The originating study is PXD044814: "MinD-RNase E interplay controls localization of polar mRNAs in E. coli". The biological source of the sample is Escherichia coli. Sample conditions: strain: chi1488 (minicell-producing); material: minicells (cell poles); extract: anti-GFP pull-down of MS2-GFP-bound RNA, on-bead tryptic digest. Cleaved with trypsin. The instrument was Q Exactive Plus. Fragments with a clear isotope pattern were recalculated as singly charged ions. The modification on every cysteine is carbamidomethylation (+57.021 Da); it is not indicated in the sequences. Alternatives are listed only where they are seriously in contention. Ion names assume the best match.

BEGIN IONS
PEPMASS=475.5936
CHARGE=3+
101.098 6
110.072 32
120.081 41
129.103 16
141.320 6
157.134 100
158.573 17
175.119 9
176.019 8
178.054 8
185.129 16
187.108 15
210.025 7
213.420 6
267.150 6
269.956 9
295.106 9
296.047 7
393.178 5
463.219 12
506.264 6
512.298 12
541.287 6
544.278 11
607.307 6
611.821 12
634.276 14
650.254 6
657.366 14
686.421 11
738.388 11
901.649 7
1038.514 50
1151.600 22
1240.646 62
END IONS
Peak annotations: 110.072 (imm(H)), 157.134 (a2), 185.129 (b2), 512.298 (y9(2+)), 611.821 (b11(2+)), 686.421 (y6), 1240.646 (y11)
Sequence: ALGCHSIDRVLLA, probability 90%
Chemical formula: C61H105N19O18S
Calculated mass: 1423.7606 Da
Mass error: -1.1 ppm
Bond coverage: 4 of 12
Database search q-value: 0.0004
Species: Escherichia coli
Precursor neutral mass: 1423.759 Da
Residues whose order the peaks leave open: A1-L2, G3-C4, H5-I7, D8-L11, L12-A13